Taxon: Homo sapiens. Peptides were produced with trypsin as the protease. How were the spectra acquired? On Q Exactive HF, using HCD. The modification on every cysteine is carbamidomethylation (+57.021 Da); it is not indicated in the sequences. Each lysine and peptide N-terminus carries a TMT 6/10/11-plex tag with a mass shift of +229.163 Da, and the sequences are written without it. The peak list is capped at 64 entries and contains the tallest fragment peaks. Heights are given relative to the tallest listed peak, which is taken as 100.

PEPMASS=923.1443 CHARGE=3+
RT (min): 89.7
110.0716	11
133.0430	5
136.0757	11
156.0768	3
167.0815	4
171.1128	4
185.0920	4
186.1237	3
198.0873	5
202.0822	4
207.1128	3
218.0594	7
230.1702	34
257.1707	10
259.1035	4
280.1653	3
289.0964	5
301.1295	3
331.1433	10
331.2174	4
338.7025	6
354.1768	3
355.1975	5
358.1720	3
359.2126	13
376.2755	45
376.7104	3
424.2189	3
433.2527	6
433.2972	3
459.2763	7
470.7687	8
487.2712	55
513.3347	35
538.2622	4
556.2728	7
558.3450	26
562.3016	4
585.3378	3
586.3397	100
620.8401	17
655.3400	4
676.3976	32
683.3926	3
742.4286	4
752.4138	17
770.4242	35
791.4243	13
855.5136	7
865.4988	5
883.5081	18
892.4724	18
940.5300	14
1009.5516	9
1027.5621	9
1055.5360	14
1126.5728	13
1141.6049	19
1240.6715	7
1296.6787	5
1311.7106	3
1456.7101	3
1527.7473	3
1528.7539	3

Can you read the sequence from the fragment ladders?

The precursor, m/z 923.1443 with charge state 3+, has neutral mass 2766.411 Da.

y series, C-terminal residue first, counted from water plus a proton (19.018):
y1 376.2755: +357.2577 = K(+229.16)
y2 513.3347: +137.0592 = H
y3 676.3976: +163.0629 = Y
y4 791.4243: +115.0267 = D
y5 892.4724: +101.0481 = T
y6 1055.5360: +163.0636 = Y
y7 1126.5728: +71.0368 = A
y9 1296.6787: +170.1059 = a gap that may be A + V, or G + L/I (this step gives no order)
y10 1456.7101: +160.0314 = C(+57.02)
y11 1527.7473: +71.0372 = A
Delta (MH+ - last y): 1239.67 = a gap, not read here

b series, reading in from the N-terminus, initial value a proton (1.007):
b1 359.2126: +358.2053 = E with the terminal +229.16
b2 487.2712: +128.0586 = Q
b3 586.3397: +99.0685 = V
b4 683.3926: +97.0529 = P
b5 770.4242: +87.0316 = S
b6 883.5081: +113.0839 = L/I
b7 940.5300: +57.0219 = G
b8 1027.5621: +87.0321 = S
b9 1141.6049: +114.0428 = N
b10 1240.6715: +99.0666 = V
b11 1311.7106: +71.0391 = A
b13 1528.7539: +217.0433 = a gap that may be C(+57.02) + G (this step gives no order)

From b 1528.7539, y 1296.6787 and the neutral mass: 57.01 = G
From b 1528.7539, y 1126.5728 and the neutral mass: 113.10 = L/I

Assigned peptide EQVPSLGSNVACGLAYTDYHK, theoretical mass 2766.405 Da. The mass differences alone cannot distinguish L from I.

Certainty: confident
Peaks accounted for:
110.07  H immonium
133.04  C(cam) immonium
136.08  Y immonium
167.08  int(PS-H2O)
171.11  int(LG)
185.09  int(PS)
202.08  int(SN)
218.06  int(CG)
230.17  tag ion
257.17  y2 2+
259.10  int(GSN)
289.10  int(ACG)
301.13  int(YH)
331.14  int(VAC)
331.22  a1
338.70  y3 2+
355.20  int(PSLG)
358.17  int(GSNV)
359.21  b1
376.28  y1
459.28  a2
487.27  b2
513.33  y2
556.27  int(PSLGSN)
558.35  a3
586.34  b3
676.40  y3
683.39  b4
742.43  a5
752.41  b5-H2O
770.42  b5
791.42  y4
855.51  a6
865.50  b6-H2O
883.51  b6
892.47  y5
940.53  b7
1009.55  b8-H2O
1027.56  b8
1055.54  y6
1126.57  y7
1141.60  b9
1240.67  b10
1296.68  y9
1311.71  b11
1456.71  y10
1527.75  y11
1528.75  b13